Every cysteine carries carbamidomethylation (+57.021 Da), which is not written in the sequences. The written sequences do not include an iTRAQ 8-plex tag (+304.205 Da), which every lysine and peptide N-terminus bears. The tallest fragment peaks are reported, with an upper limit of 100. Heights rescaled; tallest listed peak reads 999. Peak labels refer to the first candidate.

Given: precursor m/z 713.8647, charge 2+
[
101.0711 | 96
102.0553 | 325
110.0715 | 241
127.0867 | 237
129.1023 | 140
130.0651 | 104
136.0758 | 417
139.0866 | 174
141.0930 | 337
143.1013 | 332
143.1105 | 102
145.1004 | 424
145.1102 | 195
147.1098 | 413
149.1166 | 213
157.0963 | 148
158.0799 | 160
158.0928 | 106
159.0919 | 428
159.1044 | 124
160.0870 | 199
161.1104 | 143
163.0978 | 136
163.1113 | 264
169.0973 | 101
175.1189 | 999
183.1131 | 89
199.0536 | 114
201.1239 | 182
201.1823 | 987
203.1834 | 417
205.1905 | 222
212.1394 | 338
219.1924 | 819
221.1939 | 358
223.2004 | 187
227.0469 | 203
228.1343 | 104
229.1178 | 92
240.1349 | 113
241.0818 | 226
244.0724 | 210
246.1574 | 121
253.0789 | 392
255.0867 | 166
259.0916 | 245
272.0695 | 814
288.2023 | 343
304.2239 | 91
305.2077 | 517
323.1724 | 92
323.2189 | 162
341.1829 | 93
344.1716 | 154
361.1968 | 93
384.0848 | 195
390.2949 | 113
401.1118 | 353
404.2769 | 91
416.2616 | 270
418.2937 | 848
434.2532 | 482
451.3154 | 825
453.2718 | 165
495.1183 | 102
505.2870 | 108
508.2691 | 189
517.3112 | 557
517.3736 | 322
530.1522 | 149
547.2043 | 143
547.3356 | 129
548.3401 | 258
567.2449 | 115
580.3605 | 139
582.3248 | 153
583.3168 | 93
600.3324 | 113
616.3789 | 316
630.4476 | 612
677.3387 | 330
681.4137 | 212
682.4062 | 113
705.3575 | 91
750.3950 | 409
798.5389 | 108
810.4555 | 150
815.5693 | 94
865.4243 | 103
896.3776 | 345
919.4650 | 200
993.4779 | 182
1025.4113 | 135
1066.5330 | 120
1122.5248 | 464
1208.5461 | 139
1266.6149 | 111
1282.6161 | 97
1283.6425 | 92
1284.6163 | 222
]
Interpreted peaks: y1+ +R (175.1189); y2+ +W (361.1968); y3+ +F (508.2691); y5+ +IE (750.3950); y6+ +D (865.4243); y7+ +Q (993.4779); b1+ +E (434.2532); b3+ +QD (677.3387); b5+ +IE (919.4650); b6+ +F (1066.5330); y1-NH3+ (158.0928); y2-NH3+ (344.1716); prec-NH3++ (705.3575); imm Q (101.0711); imm E (102.0553); imm W (159.0919)
Top candidate: EQDIEFWR
How sure: 99%
PTMs: only the fixed ones
Molecular formula: C58[13C]7H95N16[15N]O19
Mass error: -3.3 ppm
Share of listed intensity explained: 17%
Bond coverage: 6 of 7
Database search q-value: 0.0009
Precursor neutral mass: 1425.715 Da
Order not fixed by the main ion series: I4-E5

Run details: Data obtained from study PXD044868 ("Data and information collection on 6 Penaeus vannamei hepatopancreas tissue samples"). The sample was obtained from Penaeus vannamei. Sample details: material: hepatopancreas; treatment: white spot syndrome virus infection; time: 12 h post infection. Cleavage enzyme: trypsin. Instrument = Q Exactive HF.